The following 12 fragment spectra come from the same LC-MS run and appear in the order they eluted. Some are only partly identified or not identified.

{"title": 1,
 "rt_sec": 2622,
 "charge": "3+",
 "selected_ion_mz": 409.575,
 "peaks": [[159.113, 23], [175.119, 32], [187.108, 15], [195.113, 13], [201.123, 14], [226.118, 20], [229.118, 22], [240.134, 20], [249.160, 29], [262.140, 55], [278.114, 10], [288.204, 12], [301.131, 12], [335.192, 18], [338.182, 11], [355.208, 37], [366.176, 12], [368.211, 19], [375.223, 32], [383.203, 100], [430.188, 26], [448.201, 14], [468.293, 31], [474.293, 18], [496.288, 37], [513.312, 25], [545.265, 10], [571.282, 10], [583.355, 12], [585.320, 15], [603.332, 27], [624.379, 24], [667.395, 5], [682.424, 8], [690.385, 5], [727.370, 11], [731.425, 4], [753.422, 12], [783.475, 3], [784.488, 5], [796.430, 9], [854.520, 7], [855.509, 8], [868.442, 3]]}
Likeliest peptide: [Delta:H(2)C(2)]-RAELKEVLDK
Reliability: very likely
Modifications: an acetaldehyde adduct on the N-terminus
Monoisotopic mass: 1225.7030 Da
Bond coverage: 6 of 9
Protein's organism: Salmo salar
Residues whose order the peaks leave open: R1-E3, D9-K10
Assigned peaks: {"383.20": "b3", "262.14": "y2", "496.29": "b4", "355.21": "a3", "375.22": "y3", "468.29": "a4", "603.33": "y5", "624.38": "b5", "229.12": "internal EV", "240.13": "b4-NH3^2", "368.21": "b6-H2O^2", "474.29": "y4", "585.32": "y5-H2O", "201.12": "internal EV-CO", "753.42": "b6", "366.18": "b3-NH3", "731.43": "y6"}

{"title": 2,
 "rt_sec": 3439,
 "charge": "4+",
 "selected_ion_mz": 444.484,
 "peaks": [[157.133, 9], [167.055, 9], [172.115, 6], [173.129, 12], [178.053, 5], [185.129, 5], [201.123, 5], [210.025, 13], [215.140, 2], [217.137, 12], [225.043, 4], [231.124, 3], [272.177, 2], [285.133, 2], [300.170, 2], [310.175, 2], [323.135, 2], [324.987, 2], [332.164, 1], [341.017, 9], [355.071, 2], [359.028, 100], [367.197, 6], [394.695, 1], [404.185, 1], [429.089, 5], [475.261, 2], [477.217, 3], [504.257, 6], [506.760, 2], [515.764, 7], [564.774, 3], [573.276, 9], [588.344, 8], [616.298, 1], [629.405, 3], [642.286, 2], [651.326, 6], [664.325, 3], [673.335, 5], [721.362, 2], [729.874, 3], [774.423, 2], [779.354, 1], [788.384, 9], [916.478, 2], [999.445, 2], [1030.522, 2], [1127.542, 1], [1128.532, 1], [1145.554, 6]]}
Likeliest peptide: LAMLSIN[Deamidated]NKHFHGYK isolated at M+1
Reliability: very likely
Modifications: deamidation on N7
Molecular formula: C81H124N22O21S
Monoisotopic mass: 1772.9032 Da
Bond coverage: 11 of 14
Protein's organism: Salmo salar
Residues whose order the peaks leave open: L1-A2, S5-I6, Y14-K15
Assigned peaks: {"573.28": "y9^2", "788.38": "y6", "157.13": "a2", "515.76": "y8^2", "367.20": "y3", "1145.55": "y9", "651.33": "y5", "504.26": "y4", "185.13": "b2", "673.34": "y11^2", "664.33": "y11-H2O^2", "729.87": "y12^2", "1030.52": "y8", "916.48": "y7", "310.18": "y2", "721.36": "y12-NH3^2", "394.70": "y6^2", "332.16": "internal MLS"}

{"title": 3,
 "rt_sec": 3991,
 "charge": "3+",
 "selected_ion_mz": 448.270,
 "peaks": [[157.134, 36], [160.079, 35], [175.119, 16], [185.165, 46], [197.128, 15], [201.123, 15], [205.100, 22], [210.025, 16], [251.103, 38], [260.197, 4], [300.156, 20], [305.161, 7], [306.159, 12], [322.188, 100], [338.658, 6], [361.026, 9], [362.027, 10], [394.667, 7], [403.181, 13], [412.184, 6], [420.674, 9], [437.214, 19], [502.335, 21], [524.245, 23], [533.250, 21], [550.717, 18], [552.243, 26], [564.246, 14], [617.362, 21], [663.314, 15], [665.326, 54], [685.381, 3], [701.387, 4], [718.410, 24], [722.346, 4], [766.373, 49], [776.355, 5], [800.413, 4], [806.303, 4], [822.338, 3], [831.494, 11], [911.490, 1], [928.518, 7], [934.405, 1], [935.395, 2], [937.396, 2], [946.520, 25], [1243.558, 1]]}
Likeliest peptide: LVAIDLTN[Deamidated]NKLK
Reliability: very likely
Other contenders: LVAIDLTNN[Deamidated]KLK - long shot
Modifications: deamidation on N8
Molecular formula: C60H107N15O19
Monoisotopic mass: 1341.7868 Da
Bond coverage: 6 of 11
Residues whose order the peaks leave open: L1-I4, N9-K10, L11-K12
Assigned peaks for the leading candidate: {"185.17": "a2", "946.52": "y8", "718.41": "y6", "502.34": "y4", "617.36": "y5", "831.49": "y7", "928.52": "y8-H2O", "260.20": "y2", "701.39": "y6-NH3"}

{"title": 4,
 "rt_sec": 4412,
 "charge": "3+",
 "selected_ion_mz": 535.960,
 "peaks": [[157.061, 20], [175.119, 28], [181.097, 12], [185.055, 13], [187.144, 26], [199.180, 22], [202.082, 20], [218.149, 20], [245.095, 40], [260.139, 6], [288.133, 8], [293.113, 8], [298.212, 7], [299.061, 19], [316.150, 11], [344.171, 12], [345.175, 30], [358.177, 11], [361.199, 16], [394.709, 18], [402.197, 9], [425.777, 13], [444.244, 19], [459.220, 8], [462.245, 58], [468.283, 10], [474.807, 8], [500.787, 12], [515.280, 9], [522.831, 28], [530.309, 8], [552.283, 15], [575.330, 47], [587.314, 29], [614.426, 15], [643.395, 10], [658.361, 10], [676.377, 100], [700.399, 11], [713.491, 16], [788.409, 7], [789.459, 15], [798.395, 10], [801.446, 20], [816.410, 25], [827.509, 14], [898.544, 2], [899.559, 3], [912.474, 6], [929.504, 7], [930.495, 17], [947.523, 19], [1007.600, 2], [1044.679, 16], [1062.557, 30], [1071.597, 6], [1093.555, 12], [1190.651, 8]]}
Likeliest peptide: ISDVKDSAITLTWR isolated at M+1
Reliability: near certain
Modifications: none
Molecular formula: C71H117N19O23
Monoisotopic mass: 1603.8570 Da
Bond coverage: 10 of 13
Protein's organism: Salmo salar
Residues whose order the peaks leave open: I1-D3, S7-A8
Assigned peaks: {"676.38": "y5", "462.25": "y3", "575.33": "y4", "1062.56": "y9", "587.31": "y10-NH3^2", "175.12": "y1", "816.41": "b8", "947.52": "y8", "930.50": "y8-NH3", "361.20": "y2", "789.46": "y6", "344.17": "y2-NH3", "316.15": "b3", "798.40": "b8-H2O", "658.36": "y5-H2O", "402.20": "internal KDSA", "288.13": "internal TW", "1190.65": "y10", "788.41": "a8", "260.14": "internal TW-CO", "912.47": "b9-NH3"}

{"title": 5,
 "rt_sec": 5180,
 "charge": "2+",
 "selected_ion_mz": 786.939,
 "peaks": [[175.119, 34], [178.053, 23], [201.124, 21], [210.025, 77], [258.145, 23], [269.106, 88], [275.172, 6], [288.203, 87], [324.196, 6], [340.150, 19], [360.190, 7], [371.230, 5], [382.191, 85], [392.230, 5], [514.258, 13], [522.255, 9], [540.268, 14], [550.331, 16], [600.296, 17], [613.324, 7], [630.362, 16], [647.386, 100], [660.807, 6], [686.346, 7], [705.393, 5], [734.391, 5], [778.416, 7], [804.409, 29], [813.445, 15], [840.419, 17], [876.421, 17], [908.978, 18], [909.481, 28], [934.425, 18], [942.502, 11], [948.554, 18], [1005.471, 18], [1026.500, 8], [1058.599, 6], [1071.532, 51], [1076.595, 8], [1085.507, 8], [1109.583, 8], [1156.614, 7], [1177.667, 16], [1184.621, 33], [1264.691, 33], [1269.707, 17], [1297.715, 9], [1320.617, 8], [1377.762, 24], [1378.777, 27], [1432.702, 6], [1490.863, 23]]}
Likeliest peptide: RLEDVSLEELIQK isolated at M+1
Reliability: near certain
Modifications: none
Molecular formula: C68H118N18O24
Monoisotopic mass: 1570.8566 Da
Bond coverage: 7 of 12
Protein's organism: Salmo salar
Residues whose order the peaks leave open: R1-D4, S6-L7, Q12-K13
Assigned peaks: {"1071.53": "b9", "1184.62": "b10", "258.15": "y2-NH3", "1269.71": "a11", "813.45": "b7", "514.26": "b4", "942.50": "b8", "1297.72": "b11", "613.32": "b5", "1156.61": "y10-NH3", "275.17": "y2", "1058.60": "y9", "371.23": "y3-NH3"}

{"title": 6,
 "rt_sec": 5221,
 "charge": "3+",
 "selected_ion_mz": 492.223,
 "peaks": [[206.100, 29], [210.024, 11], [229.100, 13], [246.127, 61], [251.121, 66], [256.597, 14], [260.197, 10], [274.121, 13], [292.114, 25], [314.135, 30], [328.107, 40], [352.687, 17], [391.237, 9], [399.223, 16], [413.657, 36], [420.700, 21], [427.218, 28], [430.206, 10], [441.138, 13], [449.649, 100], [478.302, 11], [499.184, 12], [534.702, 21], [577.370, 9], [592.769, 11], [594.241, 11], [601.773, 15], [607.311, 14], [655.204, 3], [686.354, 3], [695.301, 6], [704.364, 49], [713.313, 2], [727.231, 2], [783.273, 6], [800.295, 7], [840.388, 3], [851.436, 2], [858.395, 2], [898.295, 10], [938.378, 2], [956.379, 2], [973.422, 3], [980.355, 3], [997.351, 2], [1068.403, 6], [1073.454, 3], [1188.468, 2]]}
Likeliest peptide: C[Carbamidomethyl]LVEDAGDVAFIK plus a calcium ion in place of two protons (+37.947 Da), site not determined
Reliability: likely
Assigned peaks: {"246.13": "a2", "274.12": "b2", "478.30": "y4", "592.77": "y11-NH3^2", "260.20": "y2", "898.30": "b8", "577.37": "y5", "1068.40": "b10", "783.27": "b7", "655.20": "b5", "973.42": "y9", "997.35": "b9"}

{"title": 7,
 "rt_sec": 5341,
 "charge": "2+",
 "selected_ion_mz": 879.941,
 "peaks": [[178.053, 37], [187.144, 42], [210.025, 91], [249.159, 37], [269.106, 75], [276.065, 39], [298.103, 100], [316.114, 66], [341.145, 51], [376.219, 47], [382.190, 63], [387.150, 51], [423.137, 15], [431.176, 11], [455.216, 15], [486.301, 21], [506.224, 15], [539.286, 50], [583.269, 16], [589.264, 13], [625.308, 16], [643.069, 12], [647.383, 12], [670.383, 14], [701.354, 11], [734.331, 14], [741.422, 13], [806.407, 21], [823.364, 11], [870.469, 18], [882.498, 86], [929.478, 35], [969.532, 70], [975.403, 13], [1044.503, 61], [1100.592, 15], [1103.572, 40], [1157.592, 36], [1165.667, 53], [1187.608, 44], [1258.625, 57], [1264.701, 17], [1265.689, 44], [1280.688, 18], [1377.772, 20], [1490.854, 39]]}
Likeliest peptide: EADAITLDGGYIYTAGK isolated at M+1
Reliability: very likely
Modifications: none
Molecular formula: C78H120N18O28
Monoisotopic mass: 1756.8519 Da
Bond coverage: 8 of 16
Protein's organism: Salmo salar
Residues whose order the peaks leave open: E1-D3, G9-I12, T14-K17
Assigned peaks: {"298.10": "b3-H2O", "316.11": "b3", "1044.50": "y10", "1258.63": "y12", "387.15": "b4", "539.29": "y5", "376.22": "y4", "1157.59": "y11", "929.48": "y9", "806.41": "y16-NH3^2", "583.27": "b6-H2O"}

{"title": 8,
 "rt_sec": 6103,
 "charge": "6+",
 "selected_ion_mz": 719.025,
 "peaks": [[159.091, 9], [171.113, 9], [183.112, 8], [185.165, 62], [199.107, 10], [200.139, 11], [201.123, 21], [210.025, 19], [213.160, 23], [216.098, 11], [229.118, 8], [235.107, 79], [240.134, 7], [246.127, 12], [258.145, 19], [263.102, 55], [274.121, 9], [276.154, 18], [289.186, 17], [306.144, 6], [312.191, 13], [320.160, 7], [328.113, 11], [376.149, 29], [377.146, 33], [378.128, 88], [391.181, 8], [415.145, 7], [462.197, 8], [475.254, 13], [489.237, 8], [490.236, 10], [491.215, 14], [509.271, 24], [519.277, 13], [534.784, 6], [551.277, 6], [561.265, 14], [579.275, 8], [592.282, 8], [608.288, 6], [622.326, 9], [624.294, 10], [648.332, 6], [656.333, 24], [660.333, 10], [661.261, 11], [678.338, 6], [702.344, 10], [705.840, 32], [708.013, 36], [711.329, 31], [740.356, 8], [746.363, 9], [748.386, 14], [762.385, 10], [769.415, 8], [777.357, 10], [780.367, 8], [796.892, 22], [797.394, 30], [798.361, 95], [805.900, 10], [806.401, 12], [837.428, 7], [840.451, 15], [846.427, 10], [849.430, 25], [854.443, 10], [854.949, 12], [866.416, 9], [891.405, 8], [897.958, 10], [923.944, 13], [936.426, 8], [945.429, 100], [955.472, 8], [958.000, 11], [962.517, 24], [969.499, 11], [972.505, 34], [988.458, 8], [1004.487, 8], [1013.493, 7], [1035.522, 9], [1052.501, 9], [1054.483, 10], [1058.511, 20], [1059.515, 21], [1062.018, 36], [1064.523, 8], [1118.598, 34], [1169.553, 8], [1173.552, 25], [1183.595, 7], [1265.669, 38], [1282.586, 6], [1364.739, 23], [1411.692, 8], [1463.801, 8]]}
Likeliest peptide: TPLYFKPGMPYDISVYVTNPDDSPAKDIDVEALHKDEK isolated at M+1
Reliability: likely
Other contenders: TPLYFKPGMPYDISVYVTN[Deamidated]PDDSPAKDIDVEALHKDEK - long shot
Protein's organism: Salmo salar
Assigned peaks for the leading candidate: {"708.01": "y19^3", "705.84": "b12^2", "797.39": "b14-NH3^2", "376.15": "internal PYD", "509.27": "b9-H2O^2", "656.33": "y5", "796.89": "b14-H2O^2", "1059.52": "y28^3", "258.15": "y2-H2O", "276.15": "y2", "840.45": "y7", "475.25": "b4", "519.28": "y4", "312.19": "b3", "854.95": "y15^2 13C", "806.40": "b14^2 13C", "969.50": "y8", "328.11": "internal PDD", "661.26": "internal PGMPYD", "805.90": "b14^2", "846.43": "b15-H2O^2", "199.11": "b2", "854.44": "y15^2", "897.96": "y16^2", "762.39": "b13^2", "1035.52": "b9", "622.33": "b5", "1052.50": "y19-H2O^2", "171.11": "a2", "1411.69": "y12", "391.18": "y3", "769.42": "y6", "1004.49": "y18-NH3^2", "489.24": "internal PYDI", "955.47": "y17^2", "415.15": "internal PDDS", "1183.60": "y10", "320.16": "y5-NH3^2", "648.33": "b11^2", "534.78": "y9^2"}

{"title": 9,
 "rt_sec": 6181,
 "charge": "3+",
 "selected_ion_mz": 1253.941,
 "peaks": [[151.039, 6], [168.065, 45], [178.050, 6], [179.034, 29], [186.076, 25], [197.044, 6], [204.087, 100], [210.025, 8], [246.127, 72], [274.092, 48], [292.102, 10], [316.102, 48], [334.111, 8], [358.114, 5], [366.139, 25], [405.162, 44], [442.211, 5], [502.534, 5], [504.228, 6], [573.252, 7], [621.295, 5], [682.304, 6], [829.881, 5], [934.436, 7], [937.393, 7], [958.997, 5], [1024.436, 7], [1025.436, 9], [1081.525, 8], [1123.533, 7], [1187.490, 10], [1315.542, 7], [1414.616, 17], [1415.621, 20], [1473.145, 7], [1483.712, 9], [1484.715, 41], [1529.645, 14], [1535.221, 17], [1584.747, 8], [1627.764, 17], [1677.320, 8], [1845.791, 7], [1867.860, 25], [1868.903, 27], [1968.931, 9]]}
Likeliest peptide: C[Carbamidomethyl]IMVSVTPAHSLDYTLTPLKDVQYSSC[Carbamidomethyl]LC[Carbamidomethyl]ANGR isolated at M+3
Reliability: very likely
Modifications: carbamidomethylation on C1, carbamidomethylation on C27 and carbamidomethylation on C29
Molecular formula: C160H258N44O52S4
Monoisotopic mass: 3755.7780 Da
Bond coverage: 11 of 32
Protein's organism: Salmo salar
Residues whose order the peaks leave open: C1-M3, S5-T7, P8-L16, P18-K20, S26-R33
Assigned peaks: {"246.13": "a2", "405.16": "b3", "1867.86": "y16", "1415.62": "y12 13C", "1414.62": "y12", "1529.65": "y13", "1187.49": "y10", "1968.93": "y17", "1025.44": "y9 13C", "1483.71": "y26^2", "1024.44": "y9", "1315.54": "y11", "573.25": "b5-H2O", "937.39": "y8", "934.44": "y16^2", "504.23": "b4", "621.30": "internal PAHSLD"}

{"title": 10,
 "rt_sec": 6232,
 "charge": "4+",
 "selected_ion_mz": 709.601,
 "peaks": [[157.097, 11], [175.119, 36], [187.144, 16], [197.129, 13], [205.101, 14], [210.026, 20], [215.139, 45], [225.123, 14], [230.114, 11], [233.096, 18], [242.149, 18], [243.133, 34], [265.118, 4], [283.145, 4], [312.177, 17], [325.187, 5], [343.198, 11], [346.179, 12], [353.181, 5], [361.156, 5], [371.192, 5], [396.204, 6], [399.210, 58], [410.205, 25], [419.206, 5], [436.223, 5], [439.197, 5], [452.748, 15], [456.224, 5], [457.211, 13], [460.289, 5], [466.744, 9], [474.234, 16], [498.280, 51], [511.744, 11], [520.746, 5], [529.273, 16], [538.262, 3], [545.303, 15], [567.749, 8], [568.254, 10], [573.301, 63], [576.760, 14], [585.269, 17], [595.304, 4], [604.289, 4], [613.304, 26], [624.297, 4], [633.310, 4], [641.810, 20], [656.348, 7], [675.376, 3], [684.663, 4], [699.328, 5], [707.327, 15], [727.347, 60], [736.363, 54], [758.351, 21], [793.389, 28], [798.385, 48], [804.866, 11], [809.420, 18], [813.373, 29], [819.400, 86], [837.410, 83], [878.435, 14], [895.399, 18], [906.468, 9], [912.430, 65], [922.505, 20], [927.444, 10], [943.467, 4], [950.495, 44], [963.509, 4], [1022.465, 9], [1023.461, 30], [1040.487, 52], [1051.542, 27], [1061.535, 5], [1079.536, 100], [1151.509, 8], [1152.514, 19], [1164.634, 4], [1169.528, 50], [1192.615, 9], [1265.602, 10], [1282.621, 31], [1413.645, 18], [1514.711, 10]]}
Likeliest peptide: DRTTVYTLELQTMLEQNANDVSHR isolated at M+1
Reliability: near certain
Modifications: none
Molecular formula: C118H192N36O43S
Monoisotopic mass: 2833.3665 Da
Bond coverage: 20 of 23
Protein's organism: Salmo salar
Residues whose order the peaks leave open: D1-T4
Assigned peaks: {"1079.54": "b9", "819.40": "b7-H2O", "837.41": "b7", "912.43": "y8", "573.30": "b5", "727.35": "y6", "399.21": "y3", "736.36": "b6", "1040.49": "y9", "498.28": "y4", "1169.53": "y10", "798.39": "y7", "215.14": "internal TL", "950.50": "b8", "175.12": "y1", "243.13": "internal LE", "1282.62": "y11", "1023.46": "y9-NH3", "813.37": "y14-NH3^2", "1051.54": "a9", "613.30": "y5", "410.21": "b7-H2O^2", "641.81": "y11^2", "922.51": "a8", "1152.51": "y10-NH3", "1413.65": "y12", "233.10": "internal TM", "895.40": "y8-NH3", "809.42": "a7", "242.15": "internal LQ", "312.18": "y2", "585.27": "y10^2", "187.14": "internal TL-CO", "474.23": "b4", "707.33": "y12^2", "545.30": "a5", "205.10": "internal TM-CO", "878.44": "y15^2", "576.76": "y10-NH3^2", "225.12": "internal LE-H2O", "197.13": "internal TL-H2O", "346.18": "internal TML", "230.11": "internal QT", "343.20": "internal LQT", "511.74": "y9-H2O^2", "1265.60": "y11-NH3", "1514.71": "y13", "1192.62": "b10", "1022.47": "y9-H2O", "466.74": "b8-H2O^2", "1151.51": "y10-H2O", "371.19": "internal ELQ", "353.18": "internal ELQ-H2O", "456.22": "b4-H2O", "520.75": "y9^2", "419.21": "b7^2", "439.20": "internal DVSH", "1061.54": "b9-H2O", "325.19": "internal LQT-H2O", "361.16": "internal QTM", "265.12": "internal YT"}

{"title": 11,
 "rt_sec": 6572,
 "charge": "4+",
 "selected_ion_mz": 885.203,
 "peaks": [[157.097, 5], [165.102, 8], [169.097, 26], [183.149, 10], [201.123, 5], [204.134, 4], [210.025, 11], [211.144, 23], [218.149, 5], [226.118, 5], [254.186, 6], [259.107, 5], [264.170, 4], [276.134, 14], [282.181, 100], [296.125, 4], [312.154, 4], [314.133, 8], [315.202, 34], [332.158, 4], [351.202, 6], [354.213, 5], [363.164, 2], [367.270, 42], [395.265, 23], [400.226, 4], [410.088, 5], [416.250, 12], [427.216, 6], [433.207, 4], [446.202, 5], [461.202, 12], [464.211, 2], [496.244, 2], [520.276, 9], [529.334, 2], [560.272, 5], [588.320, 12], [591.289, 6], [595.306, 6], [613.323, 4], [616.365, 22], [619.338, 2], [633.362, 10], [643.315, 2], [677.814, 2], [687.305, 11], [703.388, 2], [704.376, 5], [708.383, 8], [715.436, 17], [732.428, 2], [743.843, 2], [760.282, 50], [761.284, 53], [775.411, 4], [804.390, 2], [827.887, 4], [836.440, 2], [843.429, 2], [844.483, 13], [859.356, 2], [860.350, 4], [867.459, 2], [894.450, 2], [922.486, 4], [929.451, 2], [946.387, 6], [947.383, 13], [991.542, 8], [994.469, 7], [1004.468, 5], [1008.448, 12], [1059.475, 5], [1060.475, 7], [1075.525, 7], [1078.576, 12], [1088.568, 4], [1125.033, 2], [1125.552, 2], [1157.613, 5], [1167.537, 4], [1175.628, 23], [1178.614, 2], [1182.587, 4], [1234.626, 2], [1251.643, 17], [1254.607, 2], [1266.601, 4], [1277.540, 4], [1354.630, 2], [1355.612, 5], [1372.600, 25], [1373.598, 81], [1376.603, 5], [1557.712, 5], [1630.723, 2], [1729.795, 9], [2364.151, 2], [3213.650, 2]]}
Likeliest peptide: FQSTPQKTFSSDFEVKEYVLPSFEVSLTPAK isolated at M+1
Reliability: near certain
Modifications: none
Molecular formula: C164H246N36O51
Monoisotopic mass: 3535.7763 Da
Bond coverage: 18 of 30
Residues whose order the peaks leave open: F1-Q2, P5-D12, F13-E14, E17-V19, A30-K31
Assigned peaks: {"315.20": "y3", "1175.63": "y11", "616.37": "y6", "715.44": "y7", "276.13": "b2", "844.48": "y8", "1078.58": "y10", "588.32": "y11^2", "461.20": "internal PSFE", "416.25": "y4", "1729.80": "b15", "520.28": "internal VKEY", "991.54": "y9", "446.20": "b4-H2O", "259.11": "b2-NH3", "218.15": "y2", "201.12": "y2-NH3", "1157.61": "y11-H2O", "354.21": "internal PQK", "560.27": "internal PSFEV", "332.16": "internal PSF", "363.16": "b3", "1630.72": "b14", "1354.63": "b12", "464.21": "b4", "529.33": "y5", "929.45": "b16^2", "1125.03": "b19^2", "677.81": "b12^2"}

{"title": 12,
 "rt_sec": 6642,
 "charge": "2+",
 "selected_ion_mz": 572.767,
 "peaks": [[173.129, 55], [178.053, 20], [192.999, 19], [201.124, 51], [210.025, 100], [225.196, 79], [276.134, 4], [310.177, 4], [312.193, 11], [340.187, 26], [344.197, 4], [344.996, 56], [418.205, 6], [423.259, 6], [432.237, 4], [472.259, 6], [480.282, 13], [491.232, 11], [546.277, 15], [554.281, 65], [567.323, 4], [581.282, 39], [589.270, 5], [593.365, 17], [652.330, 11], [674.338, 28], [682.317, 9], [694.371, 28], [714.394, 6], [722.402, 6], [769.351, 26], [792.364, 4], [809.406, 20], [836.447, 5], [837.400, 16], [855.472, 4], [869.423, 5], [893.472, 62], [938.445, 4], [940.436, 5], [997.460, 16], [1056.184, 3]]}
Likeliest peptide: FGMDLGAFMR
Reliability: very likely
Modifications: none
Molecular formula: C51H77N13O13S2
Monoisotopic mass: 1143.5205 Da
Bond coverage: 5 of 9
Residues whose order the peaks leave open: G6-R10
Assigned peaks: {"581.28": "y5", "694.37": "y6", "809.41": "y7", "997.46": "y9", "940.44": "y8", "792.36": "y7-NH3"}

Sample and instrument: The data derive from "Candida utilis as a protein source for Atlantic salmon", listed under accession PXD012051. Species: Salmo salar. Atlantic salmon were fed a fishmeal control diet or diets with soybean meal and/or Candida utilis yeast to study distal intestine responses and plasma proteome changes. Plasma from four fish per diet (fishmeal, soybean meal, soybean meal plus 200 g/kg C. utilis, fishmeal plus 200 g/kg C. utilis) was sampled after 30 days of feeding and analysed by label-free proteomics. Plasma diluted to 40 µg protein, in-solution trypsin digestion, ZipTip C18 cleanup; nanoLC on 50 cm Acclaim PepMap C18 coupled to Q Exactive, DDA top-10 HCD, label-free MS1 quantification with MaxQuant. Sample conditions: material: blood plasma. The proteins were cleaved with trypsin. Run on Q Exactive.